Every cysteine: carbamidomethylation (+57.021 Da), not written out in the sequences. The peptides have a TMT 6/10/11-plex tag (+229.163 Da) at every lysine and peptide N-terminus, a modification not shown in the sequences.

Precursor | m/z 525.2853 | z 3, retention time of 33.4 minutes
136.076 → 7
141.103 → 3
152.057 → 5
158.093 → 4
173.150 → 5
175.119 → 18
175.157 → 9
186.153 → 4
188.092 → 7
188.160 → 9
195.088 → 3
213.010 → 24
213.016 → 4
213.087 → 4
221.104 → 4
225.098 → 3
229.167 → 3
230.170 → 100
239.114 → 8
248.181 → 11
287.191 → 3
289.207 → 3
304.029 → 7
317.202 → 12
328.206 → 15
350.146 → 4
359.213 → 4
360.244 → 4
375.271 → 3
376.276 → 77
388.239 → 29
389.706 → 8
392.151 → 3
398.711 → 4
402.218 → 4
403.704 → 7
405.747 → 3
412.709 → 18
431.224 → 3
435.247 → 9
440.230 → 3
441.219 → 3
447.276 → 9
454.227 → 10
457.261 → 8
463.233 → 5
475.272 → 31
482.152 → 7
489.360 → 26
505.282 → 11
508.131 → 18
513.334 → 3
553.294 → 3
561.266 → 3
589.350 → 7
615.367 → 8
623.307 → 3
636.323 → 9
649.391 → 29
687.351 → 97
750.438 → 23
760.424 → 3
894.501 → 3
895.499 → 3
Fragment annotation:
- 213.087: internal PD
- 221.104: internal HT-H2O
- 230.170: whole tag
- 239.114: internal HT
- 289.207: a1
- 317.202: b1
- 350.146: internal PDH
- 360.244: a2
- 376.276: y1
- 388.239: b2
- 403.704: b6-H2O^2
- 412.709: b6^2
- 435.247: y5-H2O^2
- 447.276: a3
- 454.227: b7-H2O^2
- 457.261: b3-H2O
- 463.233: b7^2
- 475.272: b3
- 489.360: y2
- 649.391: y3
- 687.351: b5
- 750.438: y4
Top candidate: SASPDHTCIK
Estimated probability: 99%
Other possibilities: none close
Mods: only the fixed ones | Formula: C61[13C]8H114N16[15N]2O21S | Matched intensity: 66% | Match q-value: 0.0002 | From protein: Acyl-coenzyme A synthetase ACSM1, mitochondrial (Acsm1, Q91VA0) | Residues: 201-210 | Species: Mus musculus | Precursor neutral mass: 1572.834 Da | Order not shown by the fragments: P4-D5

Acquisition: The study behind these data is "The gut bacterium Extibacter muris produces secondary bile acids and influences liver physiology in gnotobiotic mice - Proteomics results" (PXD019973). The sample under study is from Mus musculus. Sample details: material: liver. The protease here was trypsin. Measurements were performed with Q Exactive HF as the instrument.